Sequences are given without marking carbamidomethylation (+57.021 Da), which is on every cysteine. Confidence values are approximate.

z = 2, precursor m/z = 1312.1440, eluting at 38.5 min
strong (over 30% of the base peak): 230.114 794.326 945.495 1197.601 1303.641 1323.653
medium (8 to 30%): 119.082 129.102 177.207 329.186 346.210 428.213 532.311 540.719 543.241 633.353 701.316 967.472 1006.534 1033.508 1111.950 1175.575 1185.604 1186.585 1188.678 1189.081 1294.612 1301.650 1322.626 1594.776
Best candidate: TQPSSGVDSAVGTLPATSPQSTSVQAK + a sodium ion in place of a proton (+21.982 Da) (site open), uncertain
Labelled peaks: 1197.60 [y25^2+], 794.33 [b8], 230.11 [b2], 1303.64 [p-NH3^2+], 945.50 [y9], 346.21 [y3], 1301.65 [y13], 1033.51 [y21^2+], 1186.59 [y12-H2O], 1322.63 [b14], 1189.08 [y25-NH3^2+], 329.19 [y3-NH3], 633.35 [y6], 532.31 [y5], 428.21 [PSSGV internal], 129.10 [y1-H2O]

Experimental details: Species of origin: Homo sapiens. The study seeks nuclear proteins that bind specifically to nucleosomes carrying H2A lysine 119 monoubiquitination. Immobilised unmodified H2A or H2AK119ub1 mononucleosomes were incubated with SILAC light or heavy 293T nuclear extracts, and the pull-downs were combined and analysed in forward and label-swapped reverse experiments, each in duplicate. Conditions of this sample: strain: HEK293T; material: nuclear extract pull-down; extract: mononucleosome pull-down, in-gel digest; bait: H2AK119ub1 mononucleosome and unmodified H2A mononucleosome mixed. Digested with trypsin. Instrument and fragmentation method: Q Exactive, HCD.